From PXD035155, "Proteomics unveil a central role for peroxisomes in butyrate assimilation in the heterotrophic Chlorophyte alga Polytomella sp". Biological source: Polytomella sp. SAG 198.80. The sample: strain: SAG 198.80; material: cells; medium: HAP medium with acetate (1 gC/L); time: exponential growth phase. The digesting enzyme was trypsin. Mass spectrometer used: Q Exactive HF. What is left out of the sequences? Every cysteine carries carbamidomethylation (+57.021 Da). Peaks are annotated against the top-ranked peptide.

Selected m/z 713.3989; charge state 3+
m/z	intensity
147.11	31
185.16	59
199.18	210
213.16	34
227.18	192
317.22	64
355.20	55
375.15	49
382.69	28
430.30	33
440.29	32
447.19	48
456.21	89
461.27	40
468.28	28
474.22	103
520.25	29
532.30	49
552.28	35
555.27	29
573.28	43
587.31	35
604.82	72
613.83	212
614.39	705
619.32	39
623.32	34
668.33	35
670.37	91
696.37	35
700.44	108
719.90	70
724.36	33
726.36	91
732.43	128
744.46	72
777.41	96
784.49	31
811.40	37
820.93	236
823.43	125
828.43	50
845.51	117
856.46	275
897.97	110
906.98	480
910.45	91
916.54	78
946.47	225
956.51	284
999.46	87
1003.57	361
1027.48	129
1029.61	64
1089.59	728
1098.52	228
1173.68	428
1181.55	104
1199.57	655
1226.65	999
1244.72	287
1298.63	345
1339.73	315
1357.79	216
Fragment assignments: 147.11 = y(1); 185.16 = int. LV-CO; 199.18 = a(2); 213.16 = int. LV; 227.18 = b(2); 317.22 = y(3); 355.20 = int. AVPS; 375.15 = int. TASD; 430.30 = y(4); 468.28 = int. PSLGI; 604.82 = y(11)-H2O++; 613.83 = y(11)++; 614.39 = y(6); 670.37 = y(12)++; 719.90 = y(13)++; 784.49 = y(8); 820.93 = y(15)++; 856.46 = y(16)++; 897.97 = y(17)-H2O++; 906.98 = y(17)++; 956.51 = y(18)++; 1089.59 = y(10); 1226.65 = y(11); 1339.73 = y(12)
Match: LLVTASDVIHSW[Dioxidation]AVPSLGIK
Conf.: 0.85
Modified residues: dioxidation on W12 | Molecular formula: C98H160N24O29 | Theoretical neutral mass: 2137.1783 Da | Bond coverage: 13 of 19 | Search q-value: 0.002 | Precursor neutral mass: 2137.175 Da